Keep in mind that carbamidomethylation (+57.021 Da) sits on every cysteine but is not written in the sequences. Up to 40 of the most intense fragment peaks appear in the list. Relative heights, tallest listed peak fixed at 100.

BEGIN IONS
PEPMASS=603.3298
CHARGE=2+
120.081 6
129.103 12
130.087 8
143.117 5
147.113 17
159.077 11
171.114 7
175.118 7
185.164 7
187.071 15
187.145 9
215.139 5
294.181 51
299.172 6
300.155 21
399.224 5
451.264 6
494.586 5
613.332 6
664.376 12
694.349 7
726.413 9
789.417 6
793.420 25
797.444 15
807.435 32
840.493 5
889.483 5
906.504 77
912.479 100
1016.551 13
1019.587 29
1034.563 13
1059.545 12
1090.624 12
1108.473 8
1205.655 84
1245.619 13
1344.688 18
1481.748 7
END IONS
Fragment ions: y1 (147.113) | y2 (294.181) | y5 (694.349) | y6 (807.435) | y7 (906.504) | y8 (1019.587) | y9 (1090.624) | b2 (187.071) | b3 (300.155) | b4 (399.224) | b7 (797.444) | b8 (912.479) | b9 (1059.545) | y1-H2O (129.103) | y1-NH3 (130.087) | y6-H2O (789.417) | y7-NH3 (889.483) | a2 (159.077) | precursor (1205.655) | immonium F (120.081)
Peptide candidates:
- DALVLREDFK, 0.99
Chemical formula: C54H88N14O17; Calculated mass: 1204.6452 Da; Error: -0.1 ppm; Share of listed intensity explained: 74%; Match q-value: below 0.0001

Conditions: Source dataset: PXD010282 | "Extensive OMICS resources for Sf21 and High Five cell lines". The study's record names Spodoptera frugiperda and Trichoplusia ni. Sample details: strain: High Five; material: cells; extract: tryptic peptides, high pH reversed-phase prefractionated; method: MaxQuant Andromeda peak list, HCD FTMS. Digestion of the proteins employed trypsin. Where isotope peaks gave a fragment's charge, it was converted to its singly charged m/z.